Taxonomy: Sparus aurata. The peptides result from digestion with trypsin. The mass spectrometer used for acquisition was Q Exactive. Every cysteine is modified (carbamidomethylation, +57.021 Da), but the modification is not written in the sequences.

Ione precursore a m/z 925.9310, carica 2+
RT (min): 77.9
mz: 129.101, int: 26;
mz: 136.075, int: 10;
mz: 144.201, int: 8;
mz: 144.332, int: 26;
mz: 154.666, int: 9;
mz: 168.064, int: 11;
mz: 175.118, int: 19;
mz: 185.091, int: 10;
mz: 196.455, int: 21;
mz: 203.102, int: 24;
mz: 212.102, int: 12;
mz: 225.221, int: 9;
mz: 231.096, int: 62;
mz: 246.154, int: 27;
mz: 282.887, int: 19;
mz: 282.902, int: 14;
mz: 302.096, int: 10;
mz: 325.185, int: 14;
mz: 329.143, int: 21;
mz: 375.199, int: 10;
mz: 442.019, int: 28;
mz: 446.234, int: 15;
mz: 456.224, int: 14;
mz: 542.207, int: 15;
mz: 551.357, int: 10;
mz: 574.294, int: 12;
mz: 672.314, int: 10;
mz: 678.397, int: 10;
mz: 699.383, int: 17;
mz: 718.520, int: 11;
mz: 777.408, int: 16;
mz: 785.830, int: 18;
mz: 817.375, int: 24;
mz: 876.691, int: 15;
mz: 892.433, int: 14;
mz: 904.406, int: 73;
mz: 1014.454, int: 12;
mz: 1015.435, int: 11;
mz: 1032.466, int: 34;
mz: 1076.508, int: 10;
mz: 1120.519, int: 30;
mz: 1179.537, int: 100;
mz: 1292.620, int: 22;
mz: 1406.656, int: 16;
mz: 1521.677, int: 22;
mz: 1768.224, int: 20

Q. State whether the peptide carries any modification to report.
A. No.

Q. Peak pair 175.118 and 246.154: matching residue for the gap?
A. Taking the difference yields 71.036, in agreement with alanine (A), residue mass 71.037.

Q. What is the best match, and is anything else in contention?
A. TEVDNLFQSNEQAEAR - 99%

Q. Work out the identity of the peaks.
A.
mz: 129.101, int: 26 n/a;
mz: 136.075, int: 10 n/a;
mz: 144.201, int: 8 n/a;
mz: 144.332, int: 26 n/a;
mz: 154.666, int: 9 n/a;
mz: 168.064, int: 11 n/a;
mz: 175.118, int: 19 y1;
mz: 185.091, int: 10 n/a;
mz: 196.455, int: 21 n/a;
mz: 203.102, int: 24 a2;
mz: 212.102, int: 12 n/a;
mz: 225.221, int: 9 n/a;
mz: 231.096, int: 62 b2;
mz: 246.154, int: 27 y2;
mz: 282.887, int: 19 n/a;
mz: 282.902, int: 14 n/a;
mz: 302.096, int: 10 n/a;
mz: 325.185, int: 14 n/a;
mz: 329.143, int: 21 internal-VDN;
mz: 375.199, int: 10 y3;
mz: 442.019, int: 28 n/a;
mz: 446.234, int: 15 y4;
mz: 456.224, int: 14 n/a;
mz: 542.207, int: 15 b5-NH3;
mz: 551.357, int: 10 n/a;
mz: 574.294, int: 12 y5;
mz: 672.314, int: 10 b6;
mz: 678.397, int: 10 n/a;
mz: 699.383, int: 17 n/a;
mz: 718.520, int: 11 n/a;
mz: 777.408, int: 16 n/a;
mz: 785.830, int: 18 n/a;
mz: 817.375, int: 24 y7;
mz: 876.691, int: 15 n/a;
mz: 892.433, int: 14 n/a;
mz: 904.406, int: 73 y8;
mz: 1014.454, int: 12 y9-H2O;
mz: 1015.435, int: 11 y9-NH3;
mz: 1032.466, int: 34 y9;
mz: 1076.508, int: 10 n/a;
mz: 1120.519, int: 30 n/a;
mz: 1179.537, int: 100 y10;
mz: 1292.620, int: 22 y11;
mz: 1406.656, int: 16 y12;
mz: 1521.677, int: 22 y13;
mz: 1768.224, int: 20 n/a

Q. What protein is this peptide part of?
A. Protein RRP5 homolog (PDCD11, A0A671UAU2), residues 29 to 44.

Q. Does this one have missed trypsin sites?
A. No missed sites.

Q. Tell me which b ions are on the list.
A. b2 and b6.